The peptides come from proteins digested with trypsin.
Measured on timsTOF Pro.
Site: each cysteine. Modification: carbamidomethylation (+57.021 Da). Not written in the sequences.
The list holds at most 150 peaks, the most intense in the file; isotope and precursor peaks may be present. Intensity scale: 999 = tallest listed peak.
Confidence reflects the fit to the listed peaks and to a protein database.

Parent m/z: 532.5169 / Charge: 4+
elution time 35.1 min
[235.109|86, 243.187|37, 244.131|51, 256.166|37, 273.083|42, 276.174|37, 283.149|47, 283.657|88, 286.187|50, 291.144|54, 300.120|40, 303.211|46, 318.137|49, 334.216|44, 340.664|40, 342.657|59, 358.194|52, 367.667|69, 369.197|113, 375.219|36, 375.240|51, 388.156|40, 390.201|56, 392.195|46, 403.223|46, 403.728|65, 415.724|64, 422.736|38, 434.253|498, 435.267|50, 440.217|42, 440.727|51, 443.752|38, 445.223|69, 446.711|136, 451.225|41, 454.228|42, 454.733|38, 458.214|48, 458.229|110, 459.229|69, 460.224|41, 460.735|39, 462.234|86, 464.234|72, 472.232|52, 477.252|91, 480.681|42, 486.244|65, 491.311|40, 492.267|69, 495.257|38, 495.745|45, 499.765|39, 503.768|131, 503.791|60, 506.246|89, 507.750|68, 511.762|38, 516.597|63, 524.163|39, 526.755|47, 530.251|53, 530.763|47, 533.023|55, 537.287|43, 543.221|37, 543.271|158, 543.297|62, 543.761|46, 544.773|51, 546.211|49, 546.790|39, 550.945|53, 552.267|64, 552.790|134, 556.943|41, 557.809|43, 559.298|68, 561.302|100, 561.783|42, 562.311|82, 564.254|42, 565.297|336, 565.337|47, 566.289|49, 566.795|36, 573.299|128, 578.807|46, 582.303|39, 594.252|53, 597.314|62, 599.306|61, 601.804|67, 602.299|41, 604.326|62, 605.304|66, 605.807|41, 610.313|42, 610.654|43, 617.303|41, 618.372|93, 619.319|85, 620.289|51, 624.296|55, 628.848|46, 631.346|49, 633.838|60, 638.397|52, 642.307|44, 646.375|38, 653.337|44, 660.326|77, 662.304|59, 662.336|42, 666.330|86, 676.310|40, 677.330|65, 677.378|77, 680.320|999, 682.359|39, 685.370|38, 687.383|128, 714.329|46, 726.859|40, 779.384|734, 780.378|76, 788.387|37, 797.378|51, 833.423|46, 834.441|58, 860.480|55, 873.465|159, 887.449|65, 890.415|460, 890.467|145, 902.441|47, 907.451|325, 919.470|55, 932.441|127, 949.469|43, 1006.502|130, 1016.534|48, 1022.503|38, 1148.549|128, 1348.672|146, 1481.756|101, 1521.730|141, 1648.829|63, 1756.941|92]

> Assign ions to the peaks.
680.320: y5
779.384: y6
434.253: y3
890.415: y7-NH3
565.297: y4
907.451: y7
503.768: y8++
1006.502: y8
561.302: b5
462.234: b4
445.223: y7-H2O++
543.297: b5-H2O
662.304: y5-H2O
390.201: y6++
375.240: internal FKV
286.187: y2-NH3
283.149: y4++
303.211: y2
454.228: y7++
340.664: y5++
454.733: y7++ 13C
495.257: y8-NH3++

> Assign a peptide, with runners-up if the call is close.
ADFKVDQDTTVQVDMMKR
Estimated probability: 90%

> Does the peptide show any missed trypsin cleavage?
The count is 2, after K4 and K17.

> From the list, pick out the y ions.
y2, y3, y4, y5, y6, y7 and y8.

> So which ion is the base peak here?
The annotation at m/z 680.320 is y5, which stands for the last 5 residues (DMMKR), charge 1+.